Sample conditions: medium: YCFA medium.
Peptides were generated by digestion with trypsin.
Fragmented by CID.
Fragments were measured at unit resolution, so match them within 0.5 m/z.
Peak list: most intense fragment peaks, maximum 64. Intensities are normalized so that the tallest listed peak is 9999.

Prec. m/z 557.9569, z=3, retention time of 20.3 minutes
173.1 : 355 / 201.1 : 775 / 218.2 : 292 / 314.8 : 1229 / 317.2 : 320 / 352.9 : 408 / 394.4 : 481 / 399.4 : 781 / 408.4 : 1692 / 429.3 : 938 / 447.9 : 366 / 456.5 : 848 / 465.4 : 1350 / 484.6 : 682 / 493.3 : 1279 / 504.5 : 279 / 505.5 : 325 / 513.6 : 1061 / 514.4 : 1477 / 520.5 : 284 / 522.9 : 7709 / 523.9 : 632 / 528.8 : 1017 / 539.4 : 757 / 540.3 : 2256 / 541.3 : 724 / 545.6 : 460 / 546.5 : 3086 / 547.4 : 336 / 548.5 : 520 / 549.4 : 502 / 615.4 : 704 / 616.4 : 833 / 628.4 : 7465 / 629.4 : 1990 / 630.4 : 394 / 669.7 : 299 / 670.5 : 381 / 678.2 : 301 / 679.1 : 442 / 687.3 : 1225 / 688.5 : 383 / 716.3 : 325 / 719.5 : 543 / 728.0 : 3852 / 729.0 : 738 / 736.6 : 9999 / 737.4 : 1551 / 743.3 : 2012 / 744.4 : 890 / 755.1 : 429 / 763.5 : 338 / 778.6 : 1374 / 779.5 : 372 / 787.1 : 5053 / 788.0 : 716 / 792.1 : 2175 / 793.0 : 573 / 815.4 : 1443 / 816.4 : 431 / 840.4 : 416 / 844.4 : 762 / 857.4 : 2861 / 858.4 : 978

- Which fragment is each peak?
  173.1: a2, 218.2: y2, 314.8: y6^2+, 317.2: y3, 408.4: b8^2+, 429.3: y8^2+, 465.4: b9^2+, 493.3: y9^2+, 513.6: b10-H2O^2+, 522.9: b10^2+, 528.8: y10^2+, 616.4: b6, 628.4: y6, 629.4: y6 isotope, 687.3: b7, 688.5: b7 isotope, 728.0: b14^2+, 736.6: y14^2+, 743.3: y7, 744.4: y7 isotope, 763.5: b15^2+, 787.1: y15^2+, 815.4: b8, 816.4: b8 isotope, 857.4: y8, 858.4: y8 isotope

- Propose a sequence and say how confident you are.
  VTDKTAAQNDPDVVAK, probability 99%